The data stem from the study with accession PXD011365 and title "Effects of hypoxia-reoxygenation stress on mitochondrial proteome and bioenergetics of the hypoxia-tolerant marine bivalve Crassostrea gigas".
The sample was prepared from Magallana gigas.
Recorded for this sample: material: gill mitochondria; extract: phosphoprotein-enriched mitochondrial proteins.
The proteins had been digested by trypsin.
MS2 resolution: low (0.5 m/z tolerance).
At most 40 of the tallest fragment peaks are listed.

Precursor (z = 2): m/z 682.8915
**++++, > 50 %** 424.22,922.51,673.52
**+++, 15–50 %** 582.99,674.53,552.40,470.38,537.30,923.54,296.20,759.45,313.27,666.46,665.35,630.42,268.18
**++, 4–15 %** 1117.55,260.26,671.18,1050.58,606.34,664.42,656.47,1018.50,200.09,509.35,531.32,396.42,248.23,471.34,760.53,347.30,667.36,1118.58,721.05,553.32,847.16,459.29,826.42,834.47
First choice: SLNKYEVAIVTK - 0.99
Modified residues: none
Formula: C62H105N15O19
Calculated mass: 1363.7711 Da
Error: -2.0 ppm
Bonds covered: 8 of 11
Residues the ladder does not order: S1-L2, A8-I9, T11-K12
Peak annotations:
- y2 +TK, 248.23
- y3 +V, 347.30
- y5 +AI, 531.32
- y6 +V, 630.42
- y7 +E, 759.45
- y8 +Y, 922.51
- y9 +K, 1050.58
- y10(2+) +N, 582.99
- b5, 606.34
- b7 +EV, 834.47
- b9 +AI, 1018.50
- b10 +V, 1117.55
- precursor-18(2+), 673.52
- y7+i, 760.53
- y8+i, 923.54
- b10+i, 1118.58